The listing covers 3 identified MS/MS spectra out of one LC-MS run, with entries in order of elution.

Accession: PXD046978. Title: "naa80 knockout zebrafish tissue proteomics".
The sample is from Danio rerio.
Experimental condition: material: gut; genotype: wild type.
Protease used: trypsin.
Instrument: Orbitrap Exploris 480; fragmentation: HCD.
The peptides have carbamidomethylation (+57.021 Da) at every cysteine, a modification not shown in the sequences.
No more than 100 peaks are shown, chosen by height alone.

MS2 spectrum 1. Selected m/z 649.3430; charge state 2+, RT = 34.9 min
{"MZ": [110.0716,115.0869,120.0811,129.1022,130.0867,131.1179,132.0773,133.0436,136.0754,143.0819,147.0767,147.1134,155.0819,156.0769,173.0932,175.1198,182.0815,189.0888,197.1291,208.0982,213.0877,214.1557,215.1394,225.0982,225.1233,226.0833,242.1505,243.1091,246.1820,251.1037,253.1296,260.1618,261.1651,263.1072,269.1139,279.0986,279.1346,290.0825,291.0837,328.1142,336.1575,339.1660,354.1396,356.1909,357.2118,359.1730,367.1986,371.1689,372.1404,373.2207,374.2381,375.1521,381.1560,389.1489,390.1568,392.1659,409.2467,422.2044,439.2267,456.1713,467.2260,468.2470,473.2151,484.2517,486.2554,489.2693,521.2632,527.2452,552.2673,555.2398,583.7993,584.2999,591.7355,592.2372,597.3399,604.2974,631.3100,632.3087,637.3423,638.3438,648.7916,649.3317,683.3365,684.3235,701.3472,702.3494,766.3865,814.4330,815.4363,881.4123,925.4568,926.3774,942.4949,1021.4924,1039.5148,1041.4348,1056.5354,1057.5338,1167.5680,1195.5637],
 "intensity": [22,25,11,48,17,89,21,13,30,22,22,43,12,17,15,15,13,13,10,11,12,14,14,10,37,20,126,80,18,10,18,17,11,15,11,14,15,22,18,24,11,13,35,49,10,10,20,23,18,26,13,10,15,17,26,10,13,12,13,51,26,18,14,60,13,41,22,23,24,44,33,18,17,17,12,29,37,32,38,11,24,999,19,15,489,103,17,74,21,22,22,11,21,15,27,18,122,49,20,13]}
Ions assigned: y1 (147.1134) | y2 (246.1820) | y3 (374.2381) | y4 (489.2693) | y5 (604.2974) | y6 (701.3472) | y7 (814.4330) | y8 (942.4949) | y9 (1056.5354) | b2 (242.1505) | b3 (356.1909) | b4 (484.2517) | b5 (597.3399) | y1-H2O (129.1022) | y1-NH3 (130.0867) | y3-NH3 (357.2118) | y6-H2O (683.3365) | y6-NH3 (684.3235) | y8-NH3 (925.4568) | y9-NH3 (1039.5148) | y10-NH3 (1167.5680) | y10-H2O(2+) (583.7993) | b2-NH3 (225.1233) | b3-NH3 (339.1660) | b4-NH3 (467.2260) | a2 (214.1557) | internal PD (213.0877) | internal QN (243.1091) | internal PDD (328.1142) | internal QNQ (371.1689) | internal PDDQ (456.1713) | internal PDDQV (555.2398) | y10-H2O(2+) M+1 (584.2999) | y6 M+1 (702.3494) | y7 M+1 (815.4363) | y9 M+1 (1057.5338)
Candidate: IQNQIPDDQVK 99%

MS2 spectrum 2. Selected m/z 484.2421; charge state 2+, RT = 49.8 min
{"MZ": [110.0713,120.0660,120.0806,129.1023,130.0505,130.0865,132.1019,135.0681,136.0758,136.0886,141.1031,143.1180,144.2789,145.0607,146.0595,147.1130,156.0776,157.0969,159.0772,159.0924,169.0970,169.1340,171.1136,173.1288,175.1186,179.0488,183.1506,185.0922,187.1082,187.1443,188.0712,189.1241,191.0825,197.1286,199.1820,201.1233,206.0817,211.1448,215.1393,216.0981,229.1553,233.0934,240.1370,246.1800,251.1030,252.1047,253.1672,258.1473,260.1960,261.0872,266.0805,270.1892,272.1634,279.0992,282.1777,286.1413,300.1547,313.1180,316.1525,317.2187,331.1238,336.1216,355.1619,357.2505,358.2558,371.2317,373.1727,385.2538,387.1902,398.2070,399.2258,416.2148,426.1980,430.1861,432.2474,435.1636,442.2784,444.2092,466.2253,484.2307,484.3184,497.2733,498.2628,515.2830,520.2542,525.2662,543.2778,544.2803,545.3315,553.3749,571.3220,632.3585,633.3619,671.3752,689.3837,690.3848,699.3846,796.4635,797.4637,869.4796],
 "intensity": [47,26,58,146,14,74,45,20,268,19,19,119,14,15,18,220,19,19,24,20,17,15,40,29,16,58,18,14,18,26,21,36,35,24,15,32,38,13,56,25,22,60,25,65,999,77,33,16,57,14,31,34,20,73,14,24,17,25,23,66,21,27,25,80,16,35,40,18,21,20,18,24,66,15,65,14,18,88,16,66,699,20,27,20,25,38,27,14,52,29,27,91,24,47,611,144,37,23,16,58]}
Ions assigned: y1 (147.1130) | y2 (246.1800) | y3 (317.2187) | y4 (432.2474) | y5 (545.3315) | y6 (632.3585) | y7 (689.3837) | b2 (279.0992) | b3 (336.1216) | y1-H2O (129.1023) | y1-NH3 (130.0865) | y2-NH3 (229.1553) | y7-H2O (671.3752) | b2-H2O (261.0872) | a2 (251.1030) | internal AV-CO (143.1180) | internal GS (145.0607) | internal AV (171.1136) | internal SL-CO (173.1288) | internal SL (201.1233) | internal GSL (258.1473) | internal DAV (286.1413) | internal LDA (300.1547) | internal SLD (316.1525) | internal GSLD (373.1727) | internal SLDA (387.1902) | internal LDAV (399.2258) | immonium Y (136.0758) | a2 M+1 (252.1047) | y6 M+1 (633.3619) | y7 M+1 (690.3848)
Candidate: DYGSLDAVK 99%

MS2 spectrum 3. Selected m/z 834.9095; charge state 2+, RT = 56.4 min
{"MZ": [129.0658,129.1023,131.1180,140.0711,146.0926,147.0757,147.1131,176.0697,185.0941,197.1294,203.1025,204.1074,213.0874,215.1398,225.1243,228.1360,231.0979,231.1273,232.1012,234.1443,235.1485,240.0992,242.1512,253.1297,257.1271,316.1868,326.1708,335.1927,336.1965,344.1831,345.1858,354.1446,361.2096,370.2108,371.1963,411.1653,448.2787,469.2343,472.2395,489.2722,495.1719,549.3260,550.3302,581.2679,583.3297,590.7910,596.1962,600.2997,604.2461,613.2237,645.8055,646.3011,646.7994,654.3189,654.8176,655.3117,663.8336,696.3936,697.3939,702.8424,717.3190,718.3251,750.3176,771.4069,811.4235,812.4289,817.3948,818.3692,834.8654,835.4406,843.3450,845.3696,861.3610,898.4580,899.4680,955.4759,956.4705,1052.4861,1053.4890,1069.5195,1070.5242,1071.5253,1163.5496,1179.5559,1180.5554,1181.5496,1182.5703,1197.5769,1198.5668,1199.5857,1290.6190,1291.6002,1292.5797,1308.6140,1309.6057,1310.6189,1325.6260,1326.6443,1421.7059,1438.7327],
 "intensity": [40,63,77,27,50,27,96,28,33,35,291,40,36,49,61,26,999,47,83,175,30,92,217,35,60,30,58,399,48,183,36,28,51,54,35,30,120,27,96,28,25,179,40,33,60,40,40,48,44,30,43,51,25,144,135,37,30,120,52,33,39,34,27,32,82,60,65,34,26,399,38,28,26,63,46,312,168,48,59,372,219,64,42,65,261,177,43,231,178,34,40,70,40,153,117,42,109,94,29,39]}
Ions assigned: y1 (147.1131) | y2 (234.1443) | y3 (335.1927) | y4 (448.2787) | y5 (549.3260) | y6 (696.3936) | y7 (811.4235) | y8 (898.4580) | y9 (955.4759) | y10 (1069.5195) | y11 (1197.5769) | y12 (1325.6260) | y13 (1438.7327) | b2 (231.0979) | b3 (344.1831) | b4 (472.2395) | b5 (600.2997) | y1-H2O (129.1023) | y9-H2O(2+) (469.2343) | y10-NH3 (1052.4861) | y11-H2O (1179.5559) | y11-NH3 (1180.5554) | y12-NH3 (1308.6140) | y12-H2O(2+) (654.3189) | y13-NH3 (1421.7059) | b2-H2O (213.0874) | b3-H2O (326.1708) | a2 (203.1025) | a3 (316.1868) | internal TI-H2O (197.1294) | internal TI (215.1398) | internal IQ (242.1512) | internal QQ (257.1271) | internal IQQ (370.2108) | internal EIQ (371.1963) | a2 M+1 (204.1074) | b2 M+1 (232.1012) | y2 M+1 (235.1485) | y3 M+1 (336.1965) | b3 M+1 (345.1858) | y5 M+1 (550.3302) | y12-H2O(2+) M+1 (654.8176) | y6 M+1 (697.3939) | y7 M+1 (812.4289) | y8 M+1 (899.4680) | y10-NH3 M+1 (1053.4890) | y10 M+1 (1070.5242) | y10 M+2 (1071.5253) | y11-NH3 M+1 (1181.5496)
Candidate: TEIQQNGSDFTITSK 99%